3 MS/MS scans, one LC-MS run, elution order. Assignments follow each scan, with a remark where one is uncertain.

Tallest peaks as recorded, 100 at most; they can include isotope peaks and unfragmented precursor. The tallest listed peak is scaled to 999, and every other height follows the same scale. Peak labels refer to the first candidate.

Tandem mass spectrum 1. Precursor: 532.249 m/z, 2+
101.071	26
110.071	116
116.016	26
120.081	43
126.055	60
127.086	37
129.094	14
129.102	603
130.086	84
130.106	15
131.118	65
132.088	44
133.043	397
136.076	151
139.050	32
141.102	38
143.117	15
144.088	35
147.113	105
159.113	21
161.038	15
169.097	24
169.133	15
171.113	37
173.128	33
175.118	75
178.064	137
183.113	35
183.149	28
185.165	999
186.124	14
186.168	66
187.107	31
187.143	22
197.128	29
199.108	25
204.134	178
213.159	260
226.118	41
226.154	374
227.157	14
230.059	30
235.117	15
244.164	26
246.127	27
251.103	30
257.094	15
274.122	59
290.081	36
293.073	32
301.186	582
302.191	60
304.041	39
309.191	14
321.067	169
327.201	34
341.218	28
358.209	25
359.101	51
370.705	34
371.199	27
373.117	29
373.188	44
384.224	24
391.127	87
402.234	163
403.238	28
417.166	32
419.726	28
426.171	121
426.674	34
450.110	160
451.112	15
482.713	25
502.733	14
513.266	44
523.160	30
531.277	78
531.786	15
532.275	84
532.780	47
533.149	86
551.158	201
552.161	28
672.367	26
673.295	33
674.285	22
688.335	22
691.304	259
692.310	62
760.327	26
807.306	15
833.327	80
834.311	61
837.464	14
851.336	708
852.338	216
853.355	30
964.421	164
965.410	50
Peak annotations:
133.043: imm(C(cam))
171.113: internal-TP-CO
185.165: a2+
186.124: y1-H2O+
186.168: a2+ 13C
187.107: y1-NH3+
199.108: internal-TP
204.134: y1+
213.159: b2+
246.127: internal-LC(+57.02)-CO
274.122: internal-LC(+57.02)
290.081: internal-C(+57.02)E
293.073: internal-C(+57.02)C(+57.02)-CO
301.186: y2+
302.191: y2+ 13C
321.067: internal-C(+57.02)C(+57.02)
373.117: internal-C(+57.02)ET-H2O
373.188: b3+
384.224: y3-H2O+
391.127: internal-C(+57.02)ET
402.234: y3+
403.238: y3+ 13C
417.166: y6-H2O++
426.171: y6++
426.674: y6++ 13C
450.110: internal-C(+57.02)C(+57.02)E
451.112: internal-C(+57.02)C(+57.02)E 13C
482.713: y7++
513.266: y4-H2O+
551.158: internal-C(+57.02)C(+57.02)ET
552.161: internal-C(+57.02)C(+57.02)ET 13C
673.295: y5-H2O+
674.285: y5-NH3+
691.304: y5+
692.310: y5+ 13C
833.327: y6-H2O+
834.311: y6-NH3+
851.336: y6+
852.338: y6+ 13C
964.421: y7+
Assignment: VLC(+57.02)C(+57.02)ETPK(+57.02)
Estimated probability: 0.50
Lower-ranked matches: none in contention

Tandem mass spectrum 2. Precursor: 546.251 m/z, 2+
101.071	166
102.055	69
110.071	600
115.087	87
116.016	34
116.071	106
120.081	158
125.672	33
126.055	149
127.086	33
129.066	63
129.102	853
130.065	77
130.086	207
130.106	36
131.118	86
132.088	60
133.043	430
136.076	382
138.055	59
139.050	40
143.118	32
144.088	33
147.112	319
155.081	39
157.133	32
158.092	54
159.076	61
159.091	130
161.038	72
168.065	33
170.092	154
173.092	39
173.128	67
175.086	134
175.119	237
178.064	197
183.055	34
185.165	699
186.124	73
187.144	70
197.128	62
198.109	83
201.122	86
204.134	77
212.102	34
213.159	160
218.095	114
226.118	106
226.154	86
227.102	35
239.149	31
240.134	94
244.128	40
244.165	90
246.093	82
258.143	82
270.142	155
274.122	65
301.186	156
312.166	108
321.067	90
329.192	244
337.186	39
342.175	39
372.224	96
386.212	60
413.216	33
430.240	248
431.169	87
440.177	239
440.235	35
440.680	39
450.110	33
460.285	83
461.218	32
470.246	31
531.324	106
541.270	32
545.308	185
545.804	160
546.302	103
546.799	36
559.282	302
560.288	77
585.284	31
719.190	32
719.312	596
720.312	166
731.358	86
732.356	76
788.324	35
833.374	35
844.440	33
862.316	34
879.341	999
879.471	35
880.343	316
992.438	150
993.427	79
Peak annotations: no ion series assigned
Assignment: unidentified

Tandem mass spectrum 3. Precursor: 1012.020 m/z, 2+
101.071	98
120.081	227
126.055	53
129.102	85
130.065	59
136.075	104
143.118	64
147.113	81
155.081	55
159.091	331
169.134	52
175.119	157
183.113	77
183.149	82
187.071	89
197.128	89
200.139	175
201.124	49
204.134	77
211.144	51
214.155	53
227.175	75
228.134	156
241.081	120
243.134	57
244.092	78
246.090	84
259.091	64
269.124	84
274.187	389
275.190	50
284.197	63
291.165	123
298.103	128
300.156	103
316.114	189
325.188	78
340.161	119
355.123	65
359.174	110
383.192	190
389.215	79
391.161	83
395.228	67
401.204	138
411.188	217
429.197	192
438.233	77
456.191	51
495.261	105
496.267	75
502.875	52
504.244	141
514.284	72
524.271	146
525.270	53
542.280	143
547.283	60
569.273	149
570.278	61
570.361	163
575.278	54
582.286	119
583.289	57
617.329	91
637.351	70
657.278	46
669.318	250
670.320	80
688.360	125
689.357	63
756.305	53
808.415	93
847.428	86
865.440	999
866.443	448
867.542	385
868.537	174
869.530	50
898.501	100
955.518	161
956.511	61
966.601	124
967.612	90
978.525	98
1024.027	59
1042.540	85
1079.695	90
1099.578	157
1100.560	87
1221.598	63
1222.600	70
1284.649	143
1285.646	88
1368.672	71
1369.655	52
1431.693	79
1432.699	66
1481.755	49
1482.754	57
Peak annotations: no ion series assigned
Assignment: no peptide assigned

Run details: Organisms in this study: Mycobacterium tuberculosis and Homo sapiens. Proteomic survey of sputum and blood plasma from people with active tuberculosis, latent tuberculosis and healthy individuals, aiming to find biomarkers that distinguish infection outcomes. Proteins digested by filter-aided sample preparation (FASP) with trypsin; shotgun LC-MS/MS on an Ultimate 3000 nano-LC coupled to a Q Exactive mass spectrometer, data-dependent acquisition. Recorded for this sample: extract: FASP tryptic digest. The protease used was trypsin. Instrument: Q Exactive, HCD.